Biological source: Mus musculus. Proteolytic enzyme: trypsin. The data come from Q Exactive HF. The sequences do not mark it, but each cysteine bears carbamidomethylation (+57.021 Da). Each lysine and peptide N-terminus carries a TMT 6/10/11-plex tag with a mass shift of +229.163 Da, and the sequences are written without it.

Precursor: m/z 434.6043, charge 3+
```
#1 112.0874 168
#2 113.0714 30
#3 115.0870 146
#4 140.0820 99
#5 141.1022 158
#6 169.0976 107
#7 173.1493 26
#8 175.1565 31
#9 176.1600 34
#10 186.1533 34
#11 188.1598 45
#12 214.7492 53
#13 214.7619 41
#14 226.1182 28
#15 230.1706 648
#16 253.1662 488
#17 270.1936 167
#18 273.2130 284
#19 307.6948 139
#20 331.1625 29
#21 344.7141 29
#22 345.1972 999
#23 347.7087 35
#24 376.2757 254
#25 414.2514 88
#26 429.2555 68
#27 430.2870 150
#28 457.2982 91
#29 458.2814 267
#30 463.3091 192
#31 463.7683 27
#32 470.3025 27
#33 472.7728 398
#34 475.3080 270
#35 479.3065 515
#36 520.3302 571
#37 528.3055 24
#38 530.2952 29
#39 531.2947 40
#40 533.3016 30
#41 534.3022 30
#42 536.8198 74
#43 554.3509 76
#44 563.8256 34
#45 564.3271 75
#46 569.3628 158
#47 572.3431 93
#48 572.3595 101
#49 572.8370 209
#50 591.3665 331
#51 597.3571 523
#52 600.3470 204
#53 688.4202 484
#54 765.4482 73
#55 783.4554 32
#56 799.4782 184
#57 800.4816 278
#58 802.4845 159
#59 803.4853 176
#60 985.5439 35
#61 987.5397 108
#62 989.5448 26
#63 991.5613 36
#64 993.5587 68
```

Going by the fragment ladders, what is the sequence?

The precursor m/z of 434.6043 at charge 3+ translates to a neutral mass of 1300.791 Da.

In the y series, reading runs from the C-terminus and begins at water plus a proton (19.018):
y1 376.2757: +357.2579 = K(+229.16)
y2 463.3091: +87.0334 = S
y3 520.3302: +57.0211 = G
y4 591.3665: +71.0363 = A
y5 688.4202: +97.0537 = P
Taking the last y ion from MH+ leaves 613.38 = a gap (residues unknown)

b series (read from the N-terminus; start 1.007, a proton):
b1 345.1972: +344.1899 = D with the terminal +229.16
b2 458.2814: +113.0842 = L/I

The complement of y 688.4202 lies 156.10 from b 458.2814: R

Peptide match DLRPAGSK; calc. mass 1300.787 Da. The ladders do not distinguish L from I.

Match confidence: 99%
Fragment matches: 376.28 (y1+), 463.31 (y2+), 520.33 (y3+), 591.37 (y4+), 688.42 (y5+), 344.71 (y5++), 479.31 (y7++), 345.20 (b1+), 458.28 (b2+), 307.69 (b3++), 463.77 (b7++), 414.25 (y6-NH3++), 470.30 (y7-H2O++), 597.36 (b3-NH3+), 347.71 (b4-NH3++), 765.45 (b5-NH3+), 430.29 (a2+), 141.10 (internal-PA-CO), 169.10 (internal-PA), 226.12 (internal-PAG), 270.19 (internal-LR), 112.09 (R-NH3 immonium), 230.17 (intact tag)